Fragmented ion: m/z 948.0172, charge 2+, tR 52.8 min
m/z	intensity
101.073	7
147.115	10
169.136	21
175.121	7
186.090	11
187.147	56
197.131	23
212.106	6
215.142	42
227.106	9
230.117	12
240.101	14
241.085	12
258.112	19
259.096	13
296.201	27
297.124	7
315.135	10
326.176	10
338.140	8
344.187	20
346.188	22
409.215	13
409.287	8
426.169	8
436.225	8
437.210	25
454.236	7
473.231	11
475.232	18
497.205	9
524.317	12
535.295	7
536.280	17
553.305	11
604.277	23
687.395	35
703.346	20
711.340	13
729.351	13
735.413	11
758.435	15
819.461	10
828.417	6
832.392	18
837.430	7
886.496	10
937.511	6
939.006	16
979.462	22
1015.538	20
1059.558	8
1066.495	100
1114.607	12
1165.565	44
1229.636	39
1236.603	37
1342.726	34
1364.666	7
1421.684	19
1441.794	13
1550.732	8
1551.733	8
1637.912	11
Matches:
* QEPVVIDVEQAPQMAIK | 0.99
Modifications: none
Molecular formula: C83H139N21O27S
Theoretical neutral mass: 1893.9870 Da
Error: +17.3 ppm
Matched intensity: 39%
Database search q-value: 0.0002
Source protein: DNA mismatch repair protein MutS (mutS, A0AAW8R8V5)
Taxon: Carnobacterium divergens
Order taken from the database: Q1-E2, P3-V4, P12-I16
Labelled peaks: 101.073 = a1 | 147.115 = y1 | 230.117 = a2 | 240.101 = b2-H2O | 241.085 = b2-NH3 | 258.112 = b2 | 296.201 = internal-PVV | 326.176 = internal-EPV | 338.140 = b3-NH3 | 409.287 = internal-PVVI | 436.225 = b4-H2O | 437.210 = b4-NH3 | 454.236 = b4 | 524.317 = internal-PVVID | 535.295 = b5-H2O | 536.280 = b5-NH3 | 553.305 = b5 | 687.395 = y6 | 758.435 = y7 | 819.461 = y15++ | 886.496 = y8 | 939.006 = precursor-H2O++ | 1015.538 = y9 | 1114.607 = y10 | 1229.636 = y11 | 1342.726 = y12 | 1441.794 = y13 | 1637.912 = y15
Probably co-isolated: TLEEGQAVSFEVEEGNR (2+, m/z 947.46): 175.121 = y1 | 215.142 = b2 | 344.187 = b3 | 346.188 = y3 | 473.231 = b4 | 475.232 = y4 | 604.277 = y5 | 703.346 = y6 | 729.351 = b7 | 828.417 = b8 | 832.392 = y7 | 979.462 = y8 | 1066.495 = y9 | 1165.565 = y10 | 1236.603 = y11 | 1364.666 = y12 | 1421.684 = y13 | 1550.732 = y14

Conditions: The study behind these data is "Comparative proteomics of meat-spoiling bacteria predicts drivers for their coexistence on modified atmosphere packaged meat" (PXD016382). Digestion was done with trypsin. Spectra from Q Exactive HF-X, fragmentation method HCD.